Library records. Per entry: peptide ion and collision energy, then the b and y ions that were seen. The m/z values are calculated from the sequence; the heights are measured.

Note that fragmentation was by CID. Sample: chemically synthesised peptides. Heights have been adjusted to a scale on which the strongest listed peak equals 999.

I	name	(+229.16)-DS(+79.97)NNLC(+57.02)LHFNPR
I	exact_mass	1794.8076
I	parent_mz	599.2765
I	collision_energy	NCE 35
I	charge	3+
#ProductMz	height	ion
175.119	130	y1
267.145	20	y4++
272.172	150	y2
335.675	320	y5++
345.197	330	b1
386.215	310	y3
392.217	110	y6++
472.232	400	y7++
512.195	180	b2
528.774	390	y8++
533.283	999	y4
585.795	390	y9++
626.238	130	b3
632.273	270	b8++
642.817	420	y10++
670.342	979	y5
705.807	190	b9++
726.316	430	y11++
740.281	509	b4
762.829	300	b10++
783.426	789	y6
811.355	639	b11++
853.365	400	b5
943.457	340	y7
1013.396	190	b6
1056.541	10	y8
1126.480	130	b7
1524.650	10	b10

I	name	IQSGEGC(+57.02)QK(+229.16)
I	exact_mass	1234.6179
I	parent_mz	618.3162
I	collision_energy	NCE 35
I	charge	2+
#ProductMz	height	ion
242.150	230	b2
329.182	90	b3
361.197	30	y4++
376.276	410	y1
386.203	30	b4
425.718	60	y5++
454.229	30	y6++
497.745	999	y7++
504.334	420	y2
515.246	120	b5
561.774	410	y8++
572.267	250	b6
664.365	130	y3
721.386	569	y4
732.298	90	b7
850.429	80	y5
860.357	120	b8
907.451	220	y6
994.482	859	y7

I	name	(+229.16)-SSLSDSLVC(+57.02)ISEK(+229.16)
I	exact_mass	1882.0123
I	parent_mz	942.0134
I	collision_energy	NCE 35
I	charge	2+
#ProductMz	height	ion
317.202	45	b1
376.276	863	y1
404.234	114	b2
505.318	159	y2
517.318	159	b3
592.350	363	y3
604.350	114	b4
683.858	45	y10++
705.434	136	y4
719.377	999	b5
783.916	272	y12++
806.409	227	b6
865.465	613	y5
919.493	681	b7
964.534	318	y6
1018.562	363	b8
1077.618	114	y7
1164.650	704	y8
1178.592	182	b9
1279.677	91	y9
1291.677	136	b10
1366.708	114	y10
1378.708	68	b11
1479.793	68	y11
1507.751	363	b12
1566.825	45	y12

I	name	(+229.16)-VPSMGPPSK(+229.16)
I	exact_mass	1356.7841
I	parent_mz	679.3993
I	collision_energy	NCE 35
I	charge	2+
#ProductMz	height	ion
329.239	440	b1
376.276	50	y1
463.308	20	y2
513.323	30	b3
515.284	80	y8++
560.361	60	y3
644.364	80	b4
657.413	240	y4
701.385	80	b5
714.435	210	y5
845.475	60	y6
932.507	30	y7
982.523	10	b8
1029.560	999	y8

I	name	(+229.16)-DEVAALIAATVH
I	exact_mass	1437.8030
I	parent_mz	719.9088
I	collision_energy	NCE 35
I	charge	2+
#ProductMz	height	ion
255.145	121	y2
345.197	94	b1
356.193	121	y3
427.230	81	y4
474.240	121	b2
498.267	135	y5
573.308	121	b3
611.351	54	y6
644.345	297	b4
715.382	13	b5
795.472	27	y8
828.466	999	b6
866.509	27	y9
941.551	621	b7
965.578	67	y10
1012.588	378	b8
1083.625	432	b9
1094.620	40	y11
1184.672	229	b10
1283.741	54	b11

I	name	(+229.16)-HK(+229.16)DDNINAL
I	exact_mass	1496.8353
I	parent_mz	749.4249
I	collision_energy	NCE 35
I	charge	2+
#ProductMz	height	ion
317.182	10	y3
367.229	30	b1
430.266	20	y4
477.774	639	b4++
534.796	250	b5++
544.309	10	y5
566.314	10	y8++
591.338	320	b6++
648.359	959	b7++
659.336	20	y6
683.878	999	b8++
724.487	20	b2
839.514	140	b3
954.541	140	b4
1068.584	30	b5
1131.621	60	y8
1181.668	20	b6

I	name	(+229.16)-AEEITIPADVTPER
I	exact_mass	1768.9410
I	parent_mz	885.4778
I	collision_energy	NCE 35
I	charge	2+
#ProductMz	height	ion
301.207	50	b1
401.214	60	y3
430.250	160	b2
442.727	10	y8++
502.262	50	y4
559.292	400	b3
601.330	999	y5
672.377	280	b4
716.357	40	y6
773.424	460	b5
787.394	20	y7
886.508	120	b6
983.561	10	b7
997.531	120	y9
1054.598	40	b8
1098.579	290	y10
1169.625	450	b9
1211.663	200	y11
1268.694	40	b10
1340.706	120	y12
1369.741	60	b11
1469.748	80	y13
1595.837	50	b13